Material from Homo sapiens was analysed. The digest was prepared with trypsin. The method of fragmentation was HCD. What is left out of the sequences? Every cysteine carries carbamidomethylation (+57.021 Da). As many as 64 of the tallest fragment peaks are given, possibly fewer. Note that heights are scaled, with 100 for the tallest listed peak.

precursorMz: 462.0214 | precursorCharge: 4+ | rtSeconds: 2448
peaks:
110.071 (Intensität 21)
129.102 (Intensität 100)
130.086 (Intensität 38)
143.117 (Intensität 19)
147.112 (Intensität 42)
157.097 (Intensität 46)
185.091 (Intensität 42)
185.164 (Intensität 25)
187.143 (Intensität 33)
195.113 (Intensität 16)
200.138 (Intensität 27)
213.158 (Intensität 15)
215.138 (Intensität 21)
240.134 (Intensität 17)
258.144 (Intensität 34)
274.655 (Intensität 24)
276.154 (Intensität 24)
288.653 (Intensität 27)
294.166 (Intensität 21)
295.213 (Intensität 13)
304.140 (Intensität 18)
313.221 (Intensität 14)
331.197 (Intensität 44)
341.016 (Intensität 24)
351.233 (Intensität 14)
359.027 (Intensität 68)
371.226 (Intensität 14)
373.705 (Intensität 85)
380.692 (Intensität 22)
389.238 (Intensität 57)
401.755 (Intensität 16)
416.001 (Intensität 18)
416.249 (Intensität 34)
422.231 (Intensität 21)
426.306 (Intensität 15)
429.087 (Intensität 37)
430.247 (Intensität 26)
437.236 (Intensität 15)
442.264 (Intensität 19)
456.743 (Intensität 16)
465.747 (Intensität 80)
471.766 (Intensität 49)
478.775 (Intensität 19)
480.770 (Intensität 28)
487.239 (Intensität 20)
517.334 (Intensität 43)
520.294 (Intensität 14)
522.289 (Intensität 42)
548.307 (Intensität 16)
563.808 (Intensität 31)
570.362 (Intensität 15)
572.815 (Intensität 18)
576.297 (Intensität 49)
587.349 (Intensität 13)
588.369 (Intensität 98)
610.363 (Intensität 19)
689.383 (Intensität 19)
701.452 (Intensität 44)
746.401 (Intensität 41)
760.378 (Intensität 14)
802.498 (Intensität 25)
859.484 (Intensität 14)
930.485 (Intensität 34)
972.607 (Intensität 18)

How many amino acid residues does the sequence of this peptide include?
The peptide has 17 residues.

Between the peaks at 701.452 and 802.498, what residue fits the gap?
That is a gap of 101.046, so it matches threonine (T) (residue mass 101.048).

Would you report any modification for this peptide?
No, none.

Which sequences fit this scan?
SPHRPNAIGLTLAKLEK
Confidence: 99%

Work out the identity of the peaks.
ion	m/z
y1	147.112
y2	276.154
y3	389.238
y4	517.334
y5	588.369
y6	701.452
y6++	351.233
y7	802.498
y7++	401.755
y9	972.607
y15++++	416.001
b2	185.091
b7	760.378
b7++	380.692
b8++	437.236
b9	930.485
b9++	465.747
b10++	522.289
b11++	572.815
y1-H2O	129.102
y1-NH3	130.086
y2-H2O	258.144
y3-H2O	371.226
y5-H2O	570.362
b3-H2O	304.140
b9-H2O++	456.743
b11-H2O++	563.808
a2	157.097
internal LT-CO	187.143
internal AK	200.138
internal LT	215.138
internal HR	294.166
internal LAK	313.221
internal LAKL	426.306
internal AKLE	442.264
immonium H	110.071
y15++++ iso1	416.249